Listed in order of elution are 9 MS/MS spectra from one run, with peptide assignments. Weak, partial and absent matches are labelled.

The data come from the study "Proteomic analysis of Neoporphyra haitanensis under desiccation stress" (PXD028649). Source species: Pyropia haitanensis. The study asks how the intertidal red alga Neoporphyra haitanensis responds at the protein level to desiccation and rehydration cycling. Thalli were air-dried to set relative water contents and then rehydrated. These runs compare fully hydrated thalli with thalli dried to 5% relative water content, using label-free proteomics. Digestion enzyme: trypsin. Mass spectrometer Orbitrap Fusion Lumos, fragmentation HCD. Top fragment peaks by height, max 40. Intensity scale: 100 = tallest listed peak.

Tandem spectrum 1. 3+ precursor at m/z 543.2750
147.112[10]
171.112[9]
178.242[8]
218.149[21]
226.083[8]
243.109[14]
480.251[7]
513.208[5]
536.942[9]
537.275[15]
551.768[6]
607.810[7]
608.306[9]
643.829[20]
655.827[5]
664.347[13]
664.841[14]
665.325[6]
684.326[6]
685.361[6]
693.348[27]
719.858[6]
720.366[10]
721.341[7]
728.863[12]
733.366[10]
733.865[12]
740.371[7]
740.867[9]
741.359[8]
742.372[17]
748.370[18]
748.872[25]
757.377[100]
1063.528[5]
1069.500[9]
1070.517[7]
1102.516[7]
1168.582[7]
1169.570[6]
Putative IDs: no confident match
Measured neutral mass: 1626.803 Da

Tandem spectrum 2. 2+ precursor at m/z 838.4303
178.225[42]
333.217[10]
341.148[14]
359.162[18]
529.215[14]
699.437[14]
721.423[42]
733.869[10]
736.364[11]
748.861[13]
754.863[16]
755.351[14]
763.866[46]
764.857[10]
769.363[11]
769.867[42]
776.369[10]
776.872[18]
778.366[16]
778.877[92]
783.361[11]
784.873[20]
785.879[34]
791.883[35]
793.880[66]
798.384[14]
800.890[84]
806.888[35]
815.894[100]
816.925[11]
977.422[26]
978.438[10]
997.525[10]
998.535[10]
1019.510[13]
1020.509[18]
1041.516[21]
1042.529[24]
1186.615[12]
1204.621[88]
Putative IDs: {"GVDSIPAAEDPGVLSVK with a sodium ion in place of a proton (+21.982 Da) (unlocalised)": "about even"}
Measured neutral mass: 1674.846 Da
Labelled peaks: 1204.621 = y12, 977.422 = b10, 359.162 = b4, 341.148 = b4-H2O, 699.437 = y7, 1019.510 = y10-NH3, 1186.615 = y12-H2O, 333.217 = y3

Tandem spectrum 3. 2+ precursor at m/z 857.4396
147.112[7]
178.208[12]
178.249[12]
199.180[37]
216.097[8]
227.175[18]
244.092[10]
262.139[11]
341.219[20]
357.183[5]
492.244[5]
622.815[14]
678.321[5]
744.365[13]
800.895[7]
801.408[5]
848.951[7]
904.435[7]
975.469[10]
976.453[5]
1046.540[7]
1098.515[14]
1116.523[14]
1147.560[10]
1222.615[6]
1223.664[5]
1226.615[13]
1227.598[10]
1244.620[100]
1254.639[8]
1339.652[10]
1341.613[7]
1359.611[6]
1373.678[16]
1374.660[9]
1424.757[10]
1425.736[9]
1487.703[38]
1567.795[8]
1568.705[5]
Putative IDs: unknown
Measured neutral mass: 1712.865 Da

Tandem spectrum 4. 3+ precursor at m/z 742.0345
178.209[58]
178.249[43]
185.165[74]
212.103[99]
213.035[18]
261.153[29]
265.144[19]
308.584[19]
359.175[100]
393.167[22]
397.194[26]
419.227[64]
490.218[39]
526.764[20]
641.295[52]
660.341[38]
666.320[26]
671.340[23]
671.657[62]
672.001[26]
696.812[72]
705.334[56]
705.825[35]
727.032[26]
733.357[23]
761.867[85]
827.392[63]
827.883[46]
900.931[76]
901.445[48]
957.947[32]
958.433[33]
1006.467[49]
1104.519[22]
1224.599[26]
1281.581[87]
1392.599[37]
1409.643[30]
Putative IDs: {"VIPNFMIQGGDFTNRN[Deamidated]GTGGK": "highly likely", "VIPNFMIQGGDFTN[Deamidated]RNGTGGK": "less likely"}
The peaks do not settle the modification site.
Error: +3.3 ppm
Explained intensity: 60%
Measured neutral mass: 2223.082 Da
Labelled peaks (best match): 359.175 = int(PNF), 212.103 = int(PN), 1281.581 = y13, 761.867 = y15^2, 900.931 = y17^2, 185.165 = a2, 696.812 = y14-NH3^2, 419.227 = y5, 827.392 = y16^2, 705.334 = y14^2, 641.295 = y13^2, 1006.467 = y19^2, 1392.599 = y14-NH3, 957.947 = y18^2, 1409.643 = y14, 261.153 = y3, 526.764 = y10^2

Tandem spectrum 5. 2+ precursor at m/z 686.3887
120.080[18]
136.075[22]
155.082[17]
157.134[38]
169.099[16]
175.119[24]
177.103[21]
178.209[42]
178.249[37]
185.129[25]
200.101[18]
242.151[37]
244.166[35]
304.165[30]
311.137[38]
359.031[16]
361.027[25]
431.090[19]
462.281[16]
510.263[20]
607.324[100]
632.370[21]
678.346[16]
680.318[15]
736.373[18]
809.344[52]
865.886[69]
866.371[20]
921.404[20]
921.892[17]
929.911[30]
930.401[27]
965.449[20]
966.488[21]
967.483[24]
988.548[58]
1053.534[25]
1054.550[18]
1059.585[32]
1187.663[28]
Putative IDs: {"ALGAAGGLEGIAMIK": "highly likely"}
Error: +2.7 ppm
Explained intensity: 22%
Measured neutral mass: 1370.763 Da
Labelled peaks: 988.548 = y10, 157.134 = a2, 242.151 = b3, 1059.585 = y11, 1187.663 = y13, 185.129 = b2, 632.370 = y6, 462.281 = y4

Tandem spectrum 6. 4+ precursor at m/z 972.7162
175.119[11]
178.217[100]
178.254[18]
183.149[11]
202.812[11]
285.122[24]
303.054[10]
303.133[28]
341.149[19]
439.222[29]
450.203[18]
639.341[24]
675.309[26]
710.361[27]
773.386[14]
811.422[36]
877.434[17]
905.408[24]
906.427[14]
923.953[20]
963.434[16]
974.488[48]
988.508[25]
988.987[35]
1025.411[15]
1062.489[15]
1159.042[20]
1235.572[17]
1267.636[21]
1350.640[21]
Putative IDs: {"SSQFPQDAGPMAHPIRPESYVEIN[Deamidated]NFYTATVYEK": "about even", "SSQFPQDAGPMAHPIRPESYVEINN[Deamidated]FYTATVYEK": "less likely", "SSQFPQDAGPMAHPIRPESYVEINNFYTATVYEK selected as M+1": "less likely"}
The extra dalton could be deamidation or an isotope peak.
Measured neutral mass: 3886.836 Da
Labelled peaks (best match): 974.488 = y8, 811.422 = y7, 439.222 = y3, 303.133 = b3, 675.309 = b6, 639.341 = y5, 285.122 = b3-H2O, 1350.640 = y11, 1267.636 = y21^2, 341.149 = int(PQD), 450.203 = b4

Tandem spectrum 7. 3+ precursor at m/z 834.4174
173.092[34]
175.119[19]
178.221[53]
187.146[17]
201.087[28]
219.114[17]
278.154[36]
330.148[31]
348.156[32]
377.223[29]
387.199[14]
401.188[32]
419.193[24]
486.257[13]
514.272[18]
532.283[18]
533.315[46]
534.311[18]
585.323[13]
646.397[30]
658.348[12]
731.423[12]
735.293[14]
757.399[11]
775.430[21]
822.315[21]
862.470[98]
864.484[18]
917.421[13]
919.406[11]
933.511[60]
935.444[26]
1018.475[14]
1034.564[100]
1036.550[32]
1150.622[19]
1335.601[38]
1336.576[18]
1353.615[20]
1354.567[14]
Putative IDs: {"EAFALFDKDGDGSITASELGVVMK selected as M+1": "almost certain"}
Explained intensity: 68%
Measured neutral mass: 2500.230 Da (M+1 peak)
Labelled peaks: 1034.564 = y10, 862.470 = y8, 933.511 = y9, 533.315 = y5, 1335.601 = b13-H2O, 278.154 = y2, 173.092 = a2, 401.188 = b4-H2O, 348.156 = b3, 330.148 = b3-H2O, 646.397 = y6, 377.223 = y3, 201.087 = b2, 419.193 = b4, 775.430 = y7, 1353.615 = b13, 1336.576 = b13-NH3, 532.283 = b5, 514.272 = b5-H2O, 219.114 = int(AF), 919.406 = b18-NH3^2

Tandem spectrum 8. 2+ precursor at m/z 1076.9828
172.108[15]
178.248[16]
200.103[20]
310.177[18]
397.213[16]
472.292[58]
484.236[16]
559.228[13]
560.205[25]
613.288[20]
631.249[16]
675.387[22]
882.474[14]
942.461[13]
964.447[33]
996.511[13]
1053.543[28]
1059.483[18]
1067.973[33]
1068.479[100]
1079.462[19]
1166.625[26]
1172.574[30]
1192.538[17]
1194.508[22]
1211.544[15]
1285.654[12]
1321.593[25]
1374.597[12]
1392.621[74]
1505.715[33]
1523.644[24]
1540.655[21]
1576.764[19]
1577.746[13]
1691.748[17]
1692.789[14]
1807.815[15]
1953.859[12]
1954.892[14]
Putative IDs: {"QAFDDAIAELDTLDESSYK with a sodium ion in place of a proton (+21.982 Da); the site is not settled": "highly likely"}
Measured neutral mass: 2151.951 Da
Labelled peaks: 1068.479 = precursor-NH3^2, 1392.621 = y12, 1505.715 = y13, 1067.973 = precursor-H2O^2, 560.205 = b5-NH3, 1321.593 = y11, 1523.644 = b14-NH3, 1194.508 = b11-NH3, 1540.655 = b14, 200.103 = b2, 613.288 = y5, 1079.462 = y9, 1576.764 = y14, 310.177 = y2, 1192.538 = y10, 1691.748 = y15, 484.236 = y4, 397.213 = y3, 172.108 = a2, 1374.597 = y12-H2O, 1953.859 = y17

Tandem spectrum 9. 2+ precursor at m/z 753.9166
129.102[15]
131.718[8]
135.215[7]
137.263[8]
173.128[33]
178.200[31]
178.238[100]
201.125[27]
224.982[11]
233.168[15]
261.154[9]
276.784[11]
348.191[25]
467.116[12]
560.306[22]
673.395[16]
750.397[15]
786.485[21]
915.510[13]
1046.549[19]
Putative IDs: {"TVFIMELINN[Deamidated]IAK": "about even", "TVFIMELIN[Deamidated]NIAK": "about even"}
The peaks do not settle the modification site.
Measured neutral mass: 1505.819 Da
Labelled peaks (best match): 173.128 = a2, 201.125 = b2, 348.191 = b3, 560.306 = y5, 786.485 = y7, 1046.549 = y9, 673.395 = y6, 129.102 = y1-H2O, 915.510 = y8